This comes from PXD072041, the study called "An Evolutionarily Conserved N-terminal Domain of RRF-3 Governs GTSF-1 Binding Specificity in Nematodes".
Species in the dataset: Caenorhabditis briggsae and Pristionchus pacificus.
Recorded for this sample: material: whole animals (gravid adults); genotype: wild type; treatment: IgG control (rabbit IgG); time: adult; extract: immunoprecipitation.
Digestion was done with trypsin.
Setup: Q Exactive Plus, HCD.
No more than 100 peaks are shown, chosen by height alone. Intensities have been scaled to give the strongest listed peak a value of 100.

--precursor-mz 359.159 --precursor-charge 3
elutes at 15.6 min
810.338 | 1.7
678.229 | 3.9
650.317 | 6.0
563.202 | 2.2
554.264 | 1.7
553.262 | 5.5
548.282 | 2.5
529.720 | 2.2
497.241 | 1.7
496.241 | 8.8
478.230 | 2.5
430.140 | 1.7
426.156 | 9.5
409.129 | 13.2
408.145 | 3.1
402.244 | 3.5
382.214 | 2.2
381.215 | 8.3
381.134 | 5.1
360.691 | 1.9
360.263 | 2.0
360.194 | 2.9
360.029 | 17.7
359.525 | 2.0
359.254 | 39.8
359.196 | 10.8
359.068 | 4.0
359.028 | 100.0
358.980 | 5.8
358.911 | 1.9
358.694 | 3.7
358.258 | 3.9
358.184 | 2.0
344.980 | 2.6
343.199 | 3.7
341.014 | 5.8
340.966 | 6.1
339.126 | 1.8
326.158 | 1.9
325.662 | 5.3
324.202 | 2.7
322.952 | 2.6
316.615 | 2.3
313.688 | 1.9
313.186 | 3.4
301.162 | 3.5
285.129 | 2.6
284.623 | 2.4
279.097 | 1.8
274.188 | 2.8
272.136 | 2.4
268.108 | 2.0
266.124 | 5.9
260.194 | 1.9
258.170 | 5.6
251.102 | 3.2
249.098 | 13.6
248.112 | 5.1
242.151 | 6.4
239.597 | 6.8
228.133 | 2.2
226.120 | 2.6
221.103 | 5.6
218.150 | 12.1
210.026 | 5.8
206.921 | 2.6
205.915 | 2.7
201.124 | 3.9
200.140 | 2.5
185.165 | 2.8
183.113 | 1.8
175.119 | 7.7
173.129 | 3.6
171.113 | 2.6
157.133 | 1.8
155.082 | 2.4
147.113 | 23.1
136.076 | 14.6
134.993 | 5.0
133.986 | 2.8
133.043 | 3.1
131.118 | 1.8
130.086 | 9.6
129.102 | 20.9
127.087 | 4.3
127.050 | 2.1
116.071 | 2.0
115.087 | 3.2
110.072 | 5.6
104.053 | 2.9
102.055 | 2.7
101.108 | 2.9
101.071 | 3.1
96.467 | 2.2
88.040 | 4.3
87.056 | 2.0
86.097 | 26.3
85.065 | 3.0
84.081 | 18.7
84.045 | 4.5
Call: QHC(+57.02)PGDYAK
Certainty: very strong
Also possible: none close
Formula: C45H66N14O15S
Share of listed intensity explained: 37%
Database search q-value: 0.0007
Organism: Pristionchus pacificus
Precursor neutral mass: 1074.455 Da
What each peak is:
immonium Q-NH3	84.05
immonium K-NH3	84.08
immonium D	88.04
a1+	101.07
immonium K	101.11
immonium H	110.07
y1-H2O+	129.10
y1-NH3+	130.09
immonium C(cam)	133.04
immonium Y	136.08
y1+	147.11
y2-H2O+	200.14
y2-NH3+	201.12
y2+	218.15
b2-H2O+	248.11
b2-NH3+	249.10
b2+	266.12
y6++	325.66
b6-H2O++	339.13
y3+	381.22
b3-H2O+	408.15
b3-NH3+	409.13
b3+	426.16
int. C(+57.02)PGD	430.14
y4-H2O+	478.23
y4+	496.24
y4+ iso1	497.24
y5+	553.26
y5+ iso1	554.26
b5-NH3+	563.20
y6+	650.32
b6-NH3+	678.23